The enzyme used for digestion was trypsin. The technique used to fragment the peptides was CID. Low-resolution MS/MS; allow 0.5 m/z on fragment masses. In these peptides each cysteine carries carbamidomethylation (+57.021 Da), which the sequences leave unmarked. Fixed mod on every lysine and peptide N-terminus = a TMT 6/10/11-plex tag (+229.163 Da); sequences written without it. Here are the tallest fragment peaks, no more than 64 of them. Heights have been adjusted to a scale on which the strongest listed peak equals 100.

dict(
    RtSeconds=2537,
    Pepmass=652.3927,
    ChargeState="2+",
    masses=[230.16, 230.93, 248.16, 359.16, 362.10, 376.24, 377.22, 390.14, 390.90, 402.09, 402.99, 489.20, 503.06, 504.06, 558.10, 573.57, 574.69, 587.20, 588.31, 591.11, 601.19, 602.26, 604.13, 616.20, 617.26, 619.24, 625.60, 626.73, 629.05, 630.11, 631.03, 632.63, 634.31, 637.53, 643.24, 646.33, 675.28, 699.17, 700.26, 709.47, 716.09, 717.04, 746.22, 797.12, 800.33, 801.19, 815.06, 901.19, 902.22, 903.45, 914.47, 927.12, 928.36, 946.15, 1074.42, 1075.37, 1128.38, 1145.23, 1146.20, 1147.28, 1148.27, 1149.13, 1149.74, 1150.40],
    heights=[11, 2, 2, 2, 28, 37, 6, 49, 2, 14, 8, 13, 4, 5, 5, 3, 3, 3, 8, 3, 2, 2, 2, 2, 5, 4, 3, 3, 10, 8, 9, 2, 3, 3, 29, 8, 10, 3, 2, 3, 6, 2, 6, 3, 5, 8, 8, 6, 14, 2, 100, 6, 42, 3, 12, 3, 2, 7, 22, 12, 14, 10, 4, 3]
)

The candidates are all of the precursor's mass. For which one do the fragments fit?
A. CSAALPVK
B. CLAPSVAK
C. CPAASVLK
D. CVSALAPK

(C)
Compare the matched b and y ions: 5 for A, 7 for B, 12 for C and 6 for D.

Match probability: 0.95
Ions assigned:
m/z 359.16: y(1)-NH3
m/z 362.10: a(1)
m/z 376.24: y(1)
m/z 377.22: y(1) 13C
m/z 390.14: b(1)
m/z 489.20: y(2)
m/z 558.10: b(3)
m/z 588.31: y(3)
m/z 601.19: a(4)
m/z 629.05: b(4)
m/z 643.24: prec-H2O^2+
m/z 675.28: y(4)
m/z 716.09: b(5)
m/z 717.04: b(5) 13C
m/z 800.33: y(6)-NH3
m/z 914.47: y(7)
m/z 928.36: b(7)